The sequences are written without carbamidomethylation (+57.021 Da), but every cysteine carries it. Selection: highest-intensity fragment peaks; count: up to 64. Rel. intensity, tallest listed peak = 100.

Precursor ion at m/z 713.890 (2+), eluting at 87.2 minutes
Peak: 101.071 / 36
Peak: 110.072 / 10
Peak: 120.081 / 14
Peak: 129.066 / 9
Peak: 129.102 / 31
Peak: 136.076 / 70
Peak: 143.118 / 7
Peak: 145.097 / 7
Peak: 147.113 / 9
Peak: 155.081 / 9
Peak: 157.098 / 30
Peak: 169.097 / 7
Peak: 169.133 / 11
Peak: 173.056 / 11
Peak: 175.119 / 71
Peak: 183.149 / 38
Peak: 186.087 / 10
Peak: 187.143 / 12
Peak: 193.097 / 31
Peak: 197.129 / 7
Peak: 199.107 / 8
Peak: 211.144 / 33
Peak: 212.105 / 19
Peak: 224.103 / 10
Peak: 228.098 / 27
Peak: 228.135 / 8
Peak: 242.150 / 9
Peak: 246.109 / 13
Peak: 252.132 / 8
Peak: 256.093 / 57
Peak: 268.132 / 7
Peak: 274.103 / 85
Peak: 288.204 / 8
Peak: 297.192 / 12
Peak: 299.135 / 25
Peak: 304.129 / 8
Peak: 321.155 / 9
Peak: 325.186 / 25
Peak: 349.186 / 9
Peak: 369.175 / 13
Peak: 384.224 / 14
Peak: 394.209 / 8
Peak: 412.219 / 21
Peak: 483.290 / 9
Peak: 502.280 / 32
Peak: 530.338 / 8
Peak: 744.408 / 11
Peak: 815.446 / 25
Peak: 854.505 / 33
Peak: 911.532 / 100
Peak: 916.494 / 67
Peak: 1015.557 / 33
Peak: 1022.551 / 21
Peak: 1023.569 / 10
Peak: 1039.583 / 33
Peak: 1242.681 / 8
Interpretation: SPGGLVTALEPVMR, probability 0.99
Modified residues: none | Formula: C62H107N17O19S | Explained intensity: 34% | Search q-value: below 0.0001 | Precursor neutral mass: 1425.765 Da | Order not fixed by the main ion series: S1-P2, L9-E10, V12-M13
Peak labels: 175.119 is y1, 502.280 is y4, 744.408 is y6, 815.446 is y7, 916.494 is y8, 1015.557 is y9, 1242.681 is y12, 299.135 is b4, 412.219 is b5, 1022.551 is b11, 224.103 is b3-H2O, 394.209 is b5-H2O, 157.098 is a2, 384.224 is a5, 212.105 is PGG internal, 228.135 is GGL internal, 325.186 is PGGL internal
Likely interfering peptide: DGTLQGPNLELLR (2+), giving 173.056 is b2, 274.103 is b3, 288.204 is y2, 854.505 is y7, 911.532 is y8, 1039.583 is y9

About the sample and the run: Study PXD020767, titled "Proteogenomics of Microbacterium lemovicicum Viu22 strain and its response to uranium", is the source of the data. This sample is of Microbacterium sp. LEw-1055 origin. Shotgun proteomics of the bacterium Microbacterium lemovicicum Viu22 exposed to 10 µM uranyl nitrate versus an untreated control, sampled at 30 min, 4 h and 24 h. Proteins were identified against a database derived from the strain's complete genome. The sample: strain: Viu22. Proteins were proteolysed with trypsin. Instrument of acquisition: Q Exactive HF.